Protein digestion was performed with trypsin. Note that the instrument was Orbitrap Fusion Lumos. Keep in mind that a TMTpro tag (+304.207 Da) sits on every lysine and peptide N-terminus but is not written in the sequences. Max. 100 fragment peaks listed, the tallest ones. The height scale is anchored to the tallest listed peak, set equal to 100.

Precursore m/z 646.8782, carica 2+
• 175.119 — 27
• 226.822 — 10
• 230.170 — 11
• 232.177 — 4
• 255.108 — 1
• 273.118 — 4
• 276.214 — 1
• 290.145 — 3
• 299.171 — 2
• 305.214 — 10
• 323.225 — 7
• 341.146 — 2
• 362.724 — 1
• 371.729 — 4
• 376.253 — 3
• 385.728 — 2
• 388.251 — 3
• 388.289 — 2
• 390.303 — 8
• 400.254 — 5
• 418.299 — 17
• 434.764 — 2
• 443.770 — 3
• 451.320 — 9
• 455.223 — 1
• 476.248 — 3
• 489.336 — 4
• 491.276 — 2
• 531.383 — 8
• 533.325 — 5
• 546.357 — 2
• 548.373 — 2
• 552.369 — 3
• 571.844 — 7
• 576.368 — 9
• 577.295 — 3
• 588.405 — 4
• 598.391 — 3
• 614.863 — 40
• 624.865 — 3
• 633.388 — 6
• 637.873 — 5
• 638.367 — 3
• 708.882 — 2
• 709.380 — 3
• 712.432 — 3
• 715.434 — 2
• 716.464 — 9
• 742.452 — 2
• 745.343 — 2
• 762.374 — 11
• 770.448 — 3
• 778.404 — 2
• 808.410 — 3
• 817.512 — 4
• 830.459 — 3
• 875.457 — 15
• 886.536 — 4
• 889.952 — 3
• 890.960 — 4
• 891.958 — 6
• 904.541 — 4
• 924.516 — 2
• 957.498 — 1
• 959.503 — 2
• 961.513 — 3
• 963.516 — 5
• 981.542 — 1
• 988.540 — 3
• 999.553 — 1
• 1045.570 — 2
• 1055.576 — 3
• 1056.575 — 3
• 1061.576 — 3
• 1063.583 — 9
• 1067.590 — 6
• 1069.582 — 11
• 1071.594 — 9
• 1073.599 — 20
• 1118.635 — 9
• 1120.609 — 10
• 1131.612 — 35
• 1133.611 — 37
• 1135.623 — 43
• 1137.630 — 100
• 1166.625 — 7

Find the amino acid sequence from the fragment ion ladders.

With m/z 646.8782 and charge 2+, the precursor has a neutral mass of 1291.742 Da.

Reading from the C-terminal end, the y series starts at water plus a proton (19.018):
y1 175.119: +156.101 = R
y2 290.145: +115.026 = D
y4 476.248: +186.103 = a mass that would fit S + V
y5 577.295: +101.047 = T
y7 762.374: +185.079 = a mass that would fit A + N, or G + Q
y8 875.457: +113.083 = L/I
Delta (MH+ - last y): 417.29 = L/I with the terminal +304.21

With a proton (1.007) as the starting point, the b ladder from the N-terminus reads:
b1 418.299: +417.292 = L/I with the terminal +304.21
b2 531.383: +113.084 = L/I
b3 588.405: +57.022 = G
b4 716.464: +128.059 = Q
b5 817.512: +101.048 = T
b6 904.541: +87.029 = S
b8 1118.635: +214.094 = a mass that would fit D + V
Taking water and the last b ion from MH+ leaves 156.10 = R

The complement of y 290.145 lies 99.07 from b 904.541: V

LLGQTSVDR matches; calculated mass 1291.742 Da. Note that the steps do not separate L from I.

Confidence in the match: secure
Peak annotations:
y_1: 175.119
b_1: 418.299
y_8: 875.457
y_7: 762.374
tag ion: 305.214
b_8: 1118.635
b_4: 716.464
a_1: 390.303
b_2: 531.383
precursor-H2O++: 637.873
b_3: 588.405
y_2-NH3: 273.118
b_6-H2O: 886.536
b_6: 904.541
b_5: 817.512
y_4: 476.248
y_5: 577.295
precursor-NH3++: 638.367
y_2: 290.145
y_7-NH3: 745.343
LGQ internal: 299.171
Likely co-fragmented peptide: LQSHLPQDYTK/3 at m/z 646.70, with y_1 451.320, b_2 546.357, y_2 552.369, b_3 633.388, y_3 715.434, b_4 770.448, y_4 830.459, y_6 1055.576